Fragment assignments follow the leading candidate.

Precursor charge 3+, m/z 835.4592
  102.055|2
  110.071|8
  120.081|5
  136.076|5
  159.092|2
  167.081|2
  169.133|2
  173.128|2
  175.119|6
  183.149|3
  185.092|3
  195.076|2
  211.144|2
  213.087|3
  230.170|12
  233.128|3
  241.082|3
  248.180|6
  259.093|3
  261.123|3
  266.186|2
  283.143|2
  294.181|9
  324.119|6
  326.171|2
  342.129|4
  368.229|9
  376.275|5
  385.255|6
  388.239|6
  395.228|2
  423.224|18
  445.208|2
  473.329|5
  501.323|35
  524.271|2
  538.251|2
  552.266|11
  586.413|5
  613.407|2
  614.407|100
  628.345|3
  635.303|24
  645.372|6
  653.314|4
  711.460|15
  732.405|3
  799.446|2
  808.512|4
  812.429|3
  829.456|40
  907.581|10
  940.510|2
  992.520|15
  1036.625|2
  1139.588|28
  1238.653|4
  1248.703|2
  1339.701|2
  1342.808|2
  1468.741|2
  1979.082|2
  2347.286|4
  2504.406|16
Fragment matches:
175.119 y1+
385.255 y3+
645.372 y5+
732.405 y6+
829.456 y7+
992.520 y8+
1139.588 y9+
1238.653 y10+
1339.701 y11+
1468.741 y12+
388.239 b2+
501.323 b3+
614.407 b4+
711.460 b5+
808.512 b6+
907.581 b7+
1036.625 b8+
368.229 y3-NH3+
628.345 y5-NH3+
812.429 y7-NH3+
1248.703 b10-H2O+
473.329 a3+
586.413 a4+
167.081 internal PS-H2O
183.149 internal IP-CO
185.092 internal PS
211.144 internal IP
233.128 internal YP-CO
241.082 internal EE-H2O
259.093 internal EE
261.123 internal YP
294.181 internal PPV
326.171 internal PVE
423.224 internal PPVE
445.208 internal YPSP
552.266 internal PPVEE
653.314 internal PPVEET
102.055 immonium E
120.081 immonium F
136.076 immonium Y
230.170 tag ion
Top hit: [TMT6plex]-SALIPPVEETVFYPSPYPIR, very strong, 99%
Mods: a TMT 6/10/11-plex tag on the N-terminus | Elemental formula: C117[13C]4H183N24[15N]O32 | Monoisotopic mass: 2503.3566 Da | Mass error: -0.3 ppm | Bond coverage: 16 of 19 | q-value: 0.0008 | Species: Homo sapiens | Residues whose order the peaks leave open: S1-A2, P16-Y17, P18-I19

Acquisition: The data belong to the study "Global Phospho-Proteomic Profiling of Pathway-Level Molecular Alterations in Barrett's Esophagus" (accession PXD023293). The analysed material came from Homo sapiens. Sample conditions: material: esophageal biopsy; multiplexed: Barrett's esophagus, paired adjacent normal and non-Barrett's control biopsies. The protein sample was treated with trypsin for digestion. Instrument for these spectra: Q Exactive HF-X. Fragments with a clear isotope pattern were recalculated as singly charged ions.